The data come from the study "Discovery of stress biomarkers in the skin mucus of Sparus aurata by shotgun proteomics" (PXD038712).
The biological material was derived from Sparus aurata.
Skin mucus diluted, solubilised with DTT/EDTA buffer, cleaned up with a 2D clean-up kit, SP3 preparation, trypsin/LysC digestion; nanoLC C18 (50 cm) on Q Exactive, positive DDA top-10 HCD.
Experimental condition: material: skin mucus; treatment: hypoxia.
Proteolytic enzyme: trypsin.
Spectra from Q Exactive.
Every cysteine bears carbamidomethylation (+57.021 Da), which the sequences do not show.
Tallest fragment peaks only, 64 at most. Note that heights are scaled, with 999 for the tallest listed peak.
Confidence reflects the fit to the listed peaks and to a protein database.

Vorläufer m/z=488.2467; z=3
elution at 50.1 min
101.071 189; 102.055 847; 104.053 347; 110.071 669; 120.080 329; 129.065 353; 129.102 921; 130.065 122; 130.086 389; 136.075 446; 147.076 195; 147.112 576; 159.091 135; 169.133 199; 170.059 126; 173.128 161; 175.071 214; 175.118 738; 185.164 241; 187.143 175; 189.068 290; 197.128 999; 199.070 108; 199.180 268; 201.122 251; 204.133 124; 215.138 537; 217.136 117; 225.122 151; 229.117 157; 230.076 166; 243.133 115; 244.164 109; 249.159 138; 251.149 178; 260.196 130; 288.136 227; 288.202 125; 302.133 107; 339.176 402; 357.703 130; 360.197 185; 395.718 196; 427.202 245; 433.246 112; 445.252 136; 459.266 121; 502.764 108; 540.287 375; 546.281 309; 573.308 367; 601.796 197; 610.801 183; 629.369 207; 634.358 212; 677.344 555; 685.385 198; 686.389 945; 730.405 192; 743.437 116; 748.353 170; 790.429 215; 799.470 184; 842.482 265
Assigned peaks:
mz,ion
102.055,a1
110.071,imm. H
175.118,y1
215.138,a2
225.122,b2-H2O
243.133,b2
302.133,int SDV
339.176,y5^2
395.718,y6^2
427.202,y3
445.252,y7^2
502.764,y8^2
540.287,y4
546.281,y9^2
601.796,y10-H2O^2
610.801,y10^2
677.344,y5
790.429,y6
Sequence: EIESDVIHLHDR
Conf.: confident
Mods: none
Elemental formula: C62H99N19O22
Calculated mass: 1461.7212 Da
Precursor error: -2.0 ppm
Intensity explained: 34%
Bond coverage: 9 of 11
Source protein: Envoplakin a (evpla, A0A671YGU6)
Residues: 99-110